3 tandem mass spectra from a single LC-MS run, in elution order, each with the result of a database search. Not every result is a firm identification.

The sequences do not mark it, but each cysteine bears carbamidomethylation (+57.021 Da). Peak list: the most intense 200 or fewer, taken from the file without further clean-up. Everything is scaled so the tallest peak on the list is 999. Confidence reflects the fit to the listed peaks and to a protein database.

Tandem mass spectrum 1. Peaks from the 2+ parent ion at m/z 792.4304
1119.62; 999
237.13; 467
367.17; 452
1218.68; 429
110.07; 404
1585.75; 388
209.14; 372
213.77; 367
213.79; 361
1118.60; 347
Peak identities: 1118.60 [y11], 367.17 [b3 +TQH], 110.07 [immonium H]
Putative peptide: TQHVATLNGTLATTR
Conf.: 60%

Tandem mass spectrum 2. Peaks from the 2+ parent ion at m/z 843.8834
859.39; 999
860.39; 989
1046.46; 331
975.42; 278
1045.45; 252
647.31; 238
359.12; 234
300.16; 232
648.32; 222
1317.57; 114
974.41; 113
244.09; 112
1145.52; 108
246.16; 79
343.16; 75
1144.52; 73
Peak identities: 246.16 [y2 +AR], 647.31 [y7], 859.39 [y9 +PD], 974.41 [y10 +D], 1045.45 [y11 +A], 1144.52 [y12 +V], 300.16 [b3 +IAD], 244.09 [DAG internal], 343.16 [AGDV internal], 359.12 [DAGD internal], 860.39 [y9 isotope]
Putative peptide: IADAGDVADPDGSAGEAR
Conf.: 90%
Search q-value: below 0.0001 | Order taken from the database: I1-D3, A4-D6, P10-D11, G12-E16, A17-R18

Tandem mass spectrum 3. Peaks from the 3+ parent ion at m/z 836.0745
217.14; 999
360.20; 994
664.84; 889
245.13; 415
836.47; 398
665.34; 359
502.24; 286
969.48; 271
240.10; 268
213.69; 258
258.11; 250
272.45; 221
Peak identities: 360.20 [y3 +GQR], 664.84 [y12++], 245.13 [b2 +LM], 502.24 [b4 +EQ], 217.14 [a2], 240.10 [EQ-H2O internal], 258.11 [EQ internal], 665.34 [y12++ isotope]
Putative peptide: LMEQLGYLDDPADRLGMLDGQR
Conf.: 60%

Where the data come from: The sample derives from Microbacterium sp. The sample: strain: Viu2A. The proteins were cleaved with trypsin. Instrument for these spectra: Q Exactive HF.